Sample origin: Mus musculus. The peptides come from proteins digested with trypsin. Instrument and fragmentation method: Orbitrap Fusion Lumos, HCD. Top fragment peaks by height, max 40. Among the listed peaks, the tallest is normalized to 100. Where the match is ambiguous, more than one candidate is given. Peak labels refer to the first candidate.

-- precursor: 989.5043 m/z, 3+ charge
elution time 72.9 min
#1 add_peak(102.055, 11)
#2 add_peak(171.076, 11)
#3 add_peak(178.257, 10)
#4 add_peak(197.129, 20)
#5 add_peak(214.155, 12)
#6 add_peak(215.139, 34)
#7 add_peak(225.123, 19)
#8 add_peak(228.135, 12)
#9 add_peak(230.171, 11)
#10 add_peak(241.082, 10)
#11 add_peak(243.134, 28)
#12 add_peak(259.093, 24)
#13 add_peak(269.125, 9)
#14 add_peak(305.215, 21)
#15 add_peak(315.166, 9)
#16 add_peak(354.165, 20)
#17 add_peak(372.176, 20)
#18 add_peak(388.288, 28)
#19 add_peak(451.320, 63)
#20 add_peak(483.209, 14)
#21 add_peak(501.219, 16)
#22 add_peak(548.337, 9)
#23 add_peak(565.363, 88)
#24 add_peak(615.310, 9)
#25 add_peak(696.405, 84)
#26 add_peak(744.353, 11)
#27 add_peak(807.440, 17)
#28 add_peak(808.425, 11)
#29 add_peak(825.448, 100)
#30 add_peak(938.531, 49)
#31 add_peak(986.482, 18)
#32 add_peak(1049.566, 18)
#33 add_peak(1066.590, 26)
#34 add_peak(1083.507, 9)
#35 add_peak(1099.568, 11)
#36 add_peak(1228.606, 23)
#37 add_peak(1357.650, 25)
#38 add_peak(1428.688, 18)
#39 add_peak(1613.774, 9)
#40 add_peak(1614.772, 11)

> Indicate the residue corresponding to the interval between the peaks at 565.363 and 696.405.
The spacing of 131.042 matches methionine (M), whose residue mass is 131.040.

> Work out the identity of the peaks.
451.320 [y1 +K[+304.2071]] | 565.363 [y2 +N] | 696.405 [y3 +M] | 825.448 [y4 +E] | 938.531 [y5 +I] | 1066.590 [y6 +Q] | 243.134 [b2 +EL] | 372.176 [b3 +E] | 501.219 [b4 +E] | 986.482 [b8] | 1099.568 [b9 +L] | 1228.606 [b10 +E] | 1357.650 [b11 +E] | 1428.688 [b12 +A] | 1613.774 [b15 +GGA] | 548.337 [y2-NH3] | 807.440 [y4-H2O] | 808.425 [y4-NH3] | 1049.566 [y6-NH3] | 225.123 [b2-H2O] | 354.165 [b3-H2O] | 483.209 [b4-H2O] | 102.055 [a1] | 215.139 [a2] | 228.135 [internal-VQ] | 241.082 [internal-EE-H2O] | 259.093 [internal-EE] | 315.166 [internal-SVQ] | 305.215 [intact tag] | 1614.772 [b15 M+1]

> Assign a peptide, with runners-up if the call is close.
ELEEISERLEEAGGATSVQIEMNK[+304.2071]
Confidence: 99%